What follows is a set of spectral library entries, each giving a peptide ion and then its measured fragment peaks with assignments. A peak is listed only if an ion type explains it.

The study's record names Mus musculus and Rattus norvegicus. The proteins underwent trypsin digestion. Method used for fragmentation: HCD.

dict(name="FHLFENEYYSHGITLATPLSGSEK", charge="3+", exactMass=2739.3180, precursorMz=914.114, productMz=[110.071,120.081,129.102,130.086,136.075,147.112,201.123,217.081,257.138,285.134,363.185,398.218,420.211,507.240,717.374,762.829,818.417,819.410,830.928,860.893,871.448,889.461,908.451,1080.493,1103.587,1172.059,1228.605,1273.690,1288.606], intensity=[36,17,18,7,18,18,5,6,18,100,7,41,8,14,33,10,13,11,7,8,11,20,9,12,15,16,24,16,6], assignment=["imm(H)","imm(F)","y1-H2O","y1-NH3","imm(Y)","y1","LS internal","SE internal","a2","b2","y3","b3","y4","y5","y7","b12++","y8","y22+++","y16++","b14-H2O++","y9-H2O","y9","precursor-NH3+++","b8","y11","y21++","y22++","y13","b23-H2O++"])
Reliability: near certain

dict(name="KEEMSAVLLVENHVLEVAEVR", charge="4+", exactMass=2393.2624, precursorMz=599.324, productMz=[102.055,104.053,110.071,143.118,171.112,175.119,185.165,199.180,201.123,209.139,213.160,227.175,229.118,237.133,240.134,252.109,258.145,274.187,351.176,363.141,381.151,387.188,388.187,403.229,444.727,474.266,480.219,518.227,526.293,573.334,583.318,587.250,605.258,638.832,639.330,647.840,658.286,676.295,684.360,688.867,697.373,702.378,732.364,740.875,745.407,747.370,748.363,753.916,757.355,775.363,798.440,801.945,810.461,815.459,870.434,888.446,914.529,1001.533,1051.591,1165.634,1294.677], intensity=[15,7,28,9,5,26,30,23,14,6,13,16,9,5,7,8,6,55,8,5,11,7,9,19,5,39,24,8,13,30,22,9,10,16,18,33,14,80,6,12,90,41,6,5,11,8,5,65,8,100,5,6,31,91,6,59,50,11,16,8,6], assignment=["imm(E)","imm(M)","imm(H)","AV-CO internal","AV internal","y1","VL-CO internal","LL-CO internal","VE-CO internal","HV-CO internal","VL internal","LL internal","VE internal","HV internal","b2-H2O","NH internal","b2","y2","NHV internal","ENH-H2O internal","ENH internal","b3","b7++","y3","b8++","y4","VENH internal","b4","y9++","y5","y10++","b5-H2O","b5","y11-H2O++","y11-NH3++","y11++","b6-H2O","b6","y6-H2O","y12-NH3++","y12++","y6","b13-NH3++","b13++","y13-NH3++","a7","a7 13C","y13++","b7-H2O","b7","y7-NH3","y14-NH3++","y14++","y7","b8-H2O","b8","y8","b9","y9","y10","y11"])
Reliability: near certain

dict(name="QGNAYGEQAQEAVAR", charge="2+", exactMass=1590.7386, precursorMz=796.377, productMz=[101.071,136.075,158.092,168.077,169.060,172.071,175.118,186.088,243.108,246.155,282.120,283.103,300.130,315.130,345.224,353.157,354.140,371.167,416.262,516.218,517.203,545.302,574.224,673.362,744.394,787.370,787.869,854.434,855.434,872.453,1001.492,1040.504,1041.497,1058.518,1221.588,1222.581,1292.624,1406.639], intensity=[10,15,7,7,6,6,20,21,8,25,6,59,21,4,10,12,59,12,18,6,9,12,5,17,25,28,57,4,6,23,16,4,7,100,32,46,14,4], assignment=["a1","imm(Y)","a2","b2-H2O","b2-NH3","GN internal","y1","b2","GNA internal","y2","b3-H2O","b3-NH3","b3","GEQ internal","y3","b4-H2O","b4-NH3","b4","y4","b5-H2O","b5-NH3","y5","b6-NH3","y6","y7","precursor-H2O++","precursor-NH3++","y8-H2O","y8-NH3","y8","y9","y10-H2O","y10-NH3","y10","y11","y11 13C","y12","y13"])
Reliability: near certain

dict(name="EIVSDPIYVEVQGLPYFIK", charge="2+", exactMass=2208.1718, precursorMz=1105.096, productMz=[101.071,120.081,129.102,130.086,136.075,147.112,215.139,225.123,243.134,244.133,260.197,284.125,300.116,302.134,324.192,342.201,374.206,407.266,408.192,413.203,414.198,473.275,521.272,526.241,544.257,602.318,667.381,754.399,780.461,837.488,917.451,948.511,965.537,1064.605,1193.661,1292.719,1455.794,1665.928,1666.937], intensity=[9,17,16,8,13,14,71,14,75,9,10,21,9,11,23,17,39,15,23,9,8,13,13,12,14,16,100,7,8,30,9,13,16,13,52,37,23,18,25], assignment=["imm(Q)","imm(F)","y1-H2O","y1-NH3","imm(Y)","y1","a2","b2-H2O","b2","b2 13C","y2","VSD-H2O internal","SDP internal","VSD internal","b3-H2O","b3","PIY internal","y3","PYF internal","SDPI internal","EVQG internal","PIYV internal","LPYF internal","b5-H2O","b5","PIYVE internal","y5","b7","y6","y7","b8","y8-NH3","y8","y9","y10","y11","y12","y14","y14 13C"])
Reliability: near certain